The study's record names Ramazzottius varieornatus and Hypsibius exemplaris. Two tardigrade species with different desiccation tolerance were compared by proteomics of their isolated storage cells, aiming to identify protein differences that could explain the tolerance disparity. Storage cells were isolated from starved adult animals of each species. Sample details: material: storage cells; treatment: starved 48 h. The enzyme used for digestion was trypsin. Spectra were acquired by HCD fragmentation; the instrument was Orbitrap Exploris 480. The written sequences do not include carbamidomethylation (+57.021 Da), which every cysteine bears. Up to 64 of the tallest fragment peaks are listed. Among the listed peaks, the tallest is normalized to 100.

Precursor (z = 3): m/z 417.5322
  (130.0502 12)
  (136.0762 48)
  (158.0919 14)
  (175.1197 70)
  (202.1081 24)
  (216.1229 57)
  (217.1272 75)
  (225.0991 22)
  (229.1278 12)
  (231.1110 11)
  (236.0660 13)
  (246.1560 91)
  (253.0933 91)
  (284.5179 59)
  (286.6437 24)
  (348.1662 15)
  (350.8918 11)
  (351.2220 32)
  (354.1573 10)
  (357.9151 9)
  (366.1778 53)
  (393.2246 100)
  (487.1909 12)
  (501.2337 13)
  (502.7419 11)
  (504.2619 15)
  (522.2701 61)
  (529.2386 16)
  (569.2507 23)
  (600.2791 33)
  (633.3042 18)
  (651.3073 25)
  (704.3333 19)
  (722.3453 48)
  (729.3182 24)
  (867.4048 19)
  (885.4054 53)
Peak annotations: 175.1197 (y1) | 246.1560 (y2) | 393.2246 (y3) | 522.2701 (y4) | 651.3073 (y5) | 722.3453 (y6) | 885.4054 (y7) | 569.2507 (y9++) | 366.1778 (b3) | 529.2386 (b4) | 600.2791 (b5) | 729.3182 (b6) | 158.0919 (y1-NH3) | 229.1278 (y2-NH3) | 504.2619 (y4-H2O) | 633.3042 (y5-H2O) | 704.3333 (y6-H2O) | 867.4048 (y7-H2O) | 348.1662 (b3-H2O) | 225.0991 (internal DH-CO) | 253.0933 (internal DH) | 487.1909 (internal DHYA) | 136.0762 (Imm-Y)
Peptide: IDHYAEEFAR
Confidence: confident
Cleavages seen: 8 of 9; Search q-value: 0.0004; From protein: Beta-ureidopropionase (BV898_15040, A0A9X6RK44); Protein's organism: Hypsibius exemplaris; Measured neutral mass: 1249.575 Da; Order not fixed by the main ion series: D2-H3